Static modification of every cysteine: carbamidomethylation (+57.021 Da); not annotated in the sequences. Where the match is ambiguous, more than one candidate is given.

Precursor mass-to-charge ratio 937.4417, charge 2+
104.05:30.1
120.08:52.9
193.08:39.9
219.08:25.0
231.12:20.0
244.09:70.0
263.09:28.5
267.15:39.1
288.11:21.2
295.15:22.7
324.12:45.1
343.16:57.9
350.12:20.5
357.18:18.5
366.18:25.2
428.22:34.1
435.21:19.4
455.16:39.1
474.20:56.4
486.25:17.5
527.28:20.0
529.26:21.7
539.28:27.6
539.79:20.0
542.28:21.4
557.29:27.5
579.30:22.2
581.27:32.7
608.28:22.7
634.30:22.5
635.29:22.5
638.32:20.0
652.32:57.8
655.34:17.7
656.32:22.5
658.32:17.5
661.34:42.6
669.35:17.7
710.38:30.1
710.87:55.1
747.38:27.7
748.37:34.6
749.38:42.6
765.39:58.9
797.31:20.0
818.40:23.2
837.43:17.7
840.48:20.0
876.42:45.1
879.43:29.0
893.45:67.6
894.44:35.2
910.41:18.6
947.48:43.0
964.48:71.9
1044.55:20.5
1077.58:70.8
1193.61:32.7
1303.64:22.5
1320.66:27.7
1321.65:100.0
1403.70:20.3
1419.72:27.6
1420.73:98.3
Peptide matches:
#1 FFASQALQAIDQVMMSS (prob. 0.99)
Mods: none
Error: -3.3 ppm
Matched intensity: 56%
Bond coverage: 12 of 16
Fragment annotation: imm(M) 104.05, imm(F) 120.08, y(2) 193.08, internal MS 219.08, internal VM 231.12, internal DQ 244.09, internal MM 263.09, a(2) 267.15, b(2) 295.15, y(3) 324.12, internal DQV 343.16, internal MMS 350.12, internal IDQ 357.18, b(3) 366.18, b(4)-H2O 435.21, y(4) 455.16, internal DQVM 474.20, b(5) 581.27, b(6)-H2O 634.30, b(6)-NH3 635.29, b(6) 652.32, b(7)-H2O 747.38, b(7)-NH3 748.37, b(7) 765.39, y(7) 797.31, b(8)-NH3 876.42, b(8) 893.45, y(8) 910.41, b(9) 964.48, b(10) 1077.58, b(12)-NH3 1303.64, b(12) 1320.66, b(13) 1419.72

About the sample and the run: The sample originates from Actinidia chinensis. Sample details: material: extracellular vesicles from pollen; treatment: germinated pollen; medium: germination medium (10% sucrose, boric acid, calcium nitrate). Protein digestion was performed with trypsin. Spectra were acquired on TripleTOF 6600.